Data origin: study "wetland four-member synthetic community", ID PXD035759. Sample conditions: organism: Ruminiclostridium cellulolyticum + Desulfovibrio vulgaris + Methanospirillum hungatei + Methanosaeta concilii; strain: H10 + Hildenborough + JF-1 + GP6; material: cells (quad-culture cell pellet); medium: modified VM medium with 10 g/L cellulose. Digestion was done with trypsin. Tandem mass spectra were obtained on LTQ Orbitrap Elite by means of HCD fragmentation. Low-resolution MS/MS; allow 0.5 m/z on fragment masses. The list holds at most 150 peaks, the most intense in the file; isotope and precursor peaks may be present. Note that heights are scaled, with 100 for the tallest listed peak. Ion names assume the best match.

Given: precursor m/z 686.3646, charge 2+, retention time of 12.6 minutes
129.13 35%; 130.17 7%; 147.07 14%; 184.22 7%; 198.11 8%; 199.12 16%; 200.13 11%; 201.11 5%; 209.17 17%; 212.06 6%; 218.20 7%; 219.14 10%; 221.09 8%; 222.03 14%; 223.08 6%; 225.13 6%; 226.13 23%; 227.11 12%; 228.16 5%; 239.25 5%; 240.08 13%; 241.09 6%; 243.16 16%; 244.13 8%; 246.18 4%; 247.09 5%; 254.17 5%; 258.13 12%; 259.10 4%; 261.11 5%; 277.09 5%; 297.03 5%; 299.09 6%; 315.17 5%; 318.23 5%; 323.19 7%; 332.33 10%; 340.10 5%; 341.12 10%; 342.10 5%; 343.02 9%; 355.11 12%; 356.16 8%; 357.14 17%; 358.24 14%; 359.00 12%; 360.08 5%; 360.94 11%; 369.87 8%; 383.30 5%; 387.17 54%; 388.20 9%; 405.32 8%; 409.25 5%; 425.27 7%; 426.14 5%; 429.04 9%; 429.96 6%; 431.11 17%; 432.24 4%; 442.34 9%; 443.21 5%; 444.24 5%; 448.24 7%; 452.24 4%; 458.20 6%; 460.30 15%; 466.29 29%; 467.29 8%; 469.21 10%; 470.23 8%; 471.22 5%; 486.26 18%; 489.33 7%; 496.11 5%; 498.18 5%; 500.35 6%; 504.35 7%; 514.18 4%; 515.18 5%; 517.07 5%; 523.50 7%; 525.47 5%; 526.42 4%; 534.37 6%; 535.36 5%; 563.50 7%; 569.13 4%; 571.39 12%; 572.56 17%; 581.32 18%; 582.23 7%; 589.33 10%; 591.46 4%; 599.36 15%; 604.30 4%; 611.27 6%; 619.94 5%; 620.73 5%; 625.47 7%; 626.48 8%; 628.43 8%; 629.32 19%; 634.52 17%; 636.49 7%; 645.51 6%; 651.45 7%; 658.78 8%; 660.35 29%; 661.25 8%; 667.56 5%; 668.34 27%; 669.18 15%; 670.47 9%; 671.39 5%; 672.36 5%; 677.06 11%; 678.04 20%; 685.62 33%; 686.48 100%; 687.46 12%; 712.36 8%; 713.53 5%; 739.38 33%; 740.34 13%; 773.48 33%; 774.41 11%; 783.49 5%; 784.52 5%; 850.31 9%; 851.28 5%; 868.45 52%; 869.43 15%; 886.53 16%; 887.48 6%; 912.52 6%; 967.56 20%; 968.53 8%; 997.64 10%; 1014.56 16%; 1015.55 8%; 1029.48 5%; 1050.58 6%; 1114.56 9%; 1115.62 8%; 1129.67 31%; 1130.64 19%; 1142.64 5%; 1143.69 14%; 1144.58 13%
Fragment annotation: 147.07 = y1, 218.20 = y2, 460.30 = y4, 589.33 = y5, 660.35 = y6, 773.48 = y7, 387.17 = y7++, 886.53 = y8, 1014.56 = y9, 1129.67 = y10, 629.32 = y11++, 243.16 = b2, 358.24 = b3, 486.26 = b4, 599.36 = b5, 712.36 = b6, 783.49 = b7, 912.52 = b8, 129.13 = y1-H2O, 315.17 = y3-NH3, 225.13 = b2-H2O, 226.13 = b2-NH3, 340.10 = b3-H2O, 341.12 = b3-NH3, 469.21 = b4-NH3, 581.32 = b5-H2O, 661.25 = y6 isotope, 774.41 = y7 isotope, 887.48 = y8 isotope, 1015.55 = y9 isotope, 1130.64 = y10 isotope
Plausible peptides:
1. NKDQILAEQNAK (prob. 99%)
Modifications: none
Calculated monoisotopic mass: 1370.7154 Da
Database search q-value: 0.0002
Organism: Ruminiclostridium cellulolyticum
Neutral mass: 1370.715 Da
Order taken from the database: Q9-N10